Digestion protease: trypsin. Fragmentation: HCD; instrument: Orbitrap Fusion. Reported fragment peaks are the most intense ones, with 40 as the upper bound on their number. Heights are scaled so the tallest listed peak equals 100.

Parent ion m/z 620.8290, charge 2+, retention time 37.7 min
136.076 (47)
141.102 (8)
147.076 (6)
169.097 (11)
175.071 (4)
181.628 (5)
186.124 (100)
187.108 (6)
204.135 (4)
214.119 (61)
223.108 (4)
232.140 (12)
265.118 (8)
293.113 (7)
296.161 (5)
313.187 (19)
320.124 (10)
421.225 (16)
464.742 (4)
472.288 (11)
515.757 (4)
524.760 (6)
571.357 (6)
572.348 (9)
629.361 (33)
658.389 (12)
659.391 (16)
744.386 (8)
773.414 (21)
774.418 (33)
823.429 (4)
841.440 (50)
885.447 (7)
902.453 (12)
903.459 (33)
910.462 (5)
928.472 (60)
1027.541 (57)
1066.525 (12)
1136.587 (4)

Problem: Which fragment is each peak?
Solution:
- int(VS-H2O), 169.10
- a2, 186.12
- int(VS), 187.11
- b2, 214.12
- b3-NH3, 296.16
- b3, 313.19
- y8(2+), 421.23
- y9(2+), 464.74
- y6, 629.36
- y7, 744.39
- y8-H2O, 823.43
- y8, 841.44
- y9-H2O, 910.46
- y9, 928.47
- y10, 1027.54

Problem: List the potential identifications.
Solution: NVVSPDGPNTLK, 99%

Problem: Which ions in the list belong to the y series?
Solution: y6, y7, y8, y9 and y10.

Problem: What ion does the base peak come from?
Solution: The peak at m/z 186.124 is a2: the first 2 residues (NV), charge 1+, minus CO.